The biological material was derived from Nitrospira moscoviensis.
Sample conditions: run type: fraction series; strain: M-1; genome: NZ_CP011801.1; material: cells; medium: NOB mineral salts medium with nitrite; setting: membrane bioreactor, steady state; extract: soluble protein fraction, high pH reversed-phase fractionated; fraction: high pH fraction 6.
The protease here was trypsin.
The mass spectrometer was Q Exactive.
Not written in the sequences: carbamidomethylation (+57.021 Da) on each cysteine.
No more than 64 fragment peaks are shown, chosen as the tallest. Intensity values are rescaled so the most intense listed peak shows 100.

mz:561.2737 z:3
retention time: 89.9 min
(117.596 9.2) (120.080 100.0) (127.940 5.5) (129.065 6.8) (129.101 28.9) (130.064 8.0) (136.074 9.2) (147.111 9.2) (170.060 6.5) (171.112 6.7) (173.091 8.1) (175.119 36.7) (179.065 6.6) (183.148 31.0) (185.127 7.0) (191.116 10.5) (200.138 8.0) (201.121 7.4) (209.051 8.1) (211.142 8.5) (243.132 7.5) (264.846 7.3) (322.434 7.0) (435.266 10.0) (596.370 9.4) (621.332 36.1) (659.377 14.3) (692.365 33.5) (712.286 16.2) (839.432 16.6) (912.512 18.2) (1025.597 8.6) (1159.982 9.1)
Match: AGTGGDEAALFAGELFR - 90%
Backbone bonds with an ion: 6 of 16 | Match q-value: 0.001 | Source protein: Peptide chain release factor 1 (prfA, A0A0K2G8F6) | Residues: 121-137 | Species: Nitrospira moscoviensis | Observed mass: 1680.799 Da
Fragment ions: immonium F 120.080, b2 129.065, y1 175.119, AL internal 185.127, EL internal 243.132, y3 435.266, y5 621.332, y6 692.365, b9-H2O 712.286, y7 839.432